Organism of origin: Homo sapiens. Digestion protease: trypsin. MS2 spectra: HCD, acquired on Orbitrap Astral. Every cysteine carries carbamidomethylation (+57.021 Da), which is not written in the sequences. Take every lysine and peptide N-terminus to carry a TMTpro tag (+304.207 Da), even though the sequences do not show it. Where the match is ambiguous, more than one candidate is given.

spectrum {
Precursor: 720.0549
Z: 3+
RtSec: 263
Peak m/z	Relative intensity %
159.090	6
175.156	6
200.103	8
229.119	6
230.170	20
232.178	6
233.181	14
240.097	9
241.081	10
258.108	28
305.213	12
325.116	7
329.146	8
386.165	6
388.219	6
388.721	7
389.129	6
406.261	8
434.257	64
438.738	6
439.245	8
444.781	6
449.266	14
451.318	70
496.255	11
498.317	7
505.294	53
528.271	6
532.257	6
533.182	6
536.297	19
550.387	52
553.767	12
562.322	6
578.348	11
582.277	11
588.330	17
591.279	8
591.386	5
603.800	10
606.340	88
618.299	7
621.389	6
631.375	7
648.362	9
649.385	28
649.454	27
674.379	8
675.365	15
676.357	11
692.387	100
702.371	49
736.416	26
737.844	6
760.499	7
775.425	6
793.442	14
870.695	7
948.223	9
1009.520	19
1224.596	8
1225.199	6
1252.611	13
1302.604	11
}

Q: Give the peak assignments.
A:
- 451.318: y(1)
- 550.387: y(2)
- 649.454: y(3)
- 449.266: b(2)
- 536.297: b(3)
- 649.385: b(4)
- 736.416: b(5)
- 793.442: b(6)
- 1009.520: b(8)
- 1252.611: b(11)
- 760.499: y(4)-H2O
- 444.781: y(5)-H2O^2
- 631.375: b(4)-H2O
- 775.425: b(6)-H2O
- 621.389: a(4)
- 1224.596: a(11)
- 329.146: int AQE
- 386.165: int GAQE
- 389.129: int GTDD
- 305.213: tag ion

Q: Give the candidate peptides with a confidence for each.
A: GSSLSGTDDGAQEVVK
Estimated confidence: very strong

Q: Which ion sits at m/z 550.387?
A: For m/z 550.387, the assignment is y(2): the last 2 residues (VK), charge 1+.

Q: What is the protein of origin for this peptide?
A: Brefeldin A-inhibited guanine nucleotide-exchange protein 2 (ARFGEF2, Q9Y6D5), residues 275 to 290.

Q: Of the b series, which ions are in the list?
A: b2, b3, b4, b5, b6, b8 and b11.

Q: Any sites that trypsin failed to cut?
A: No.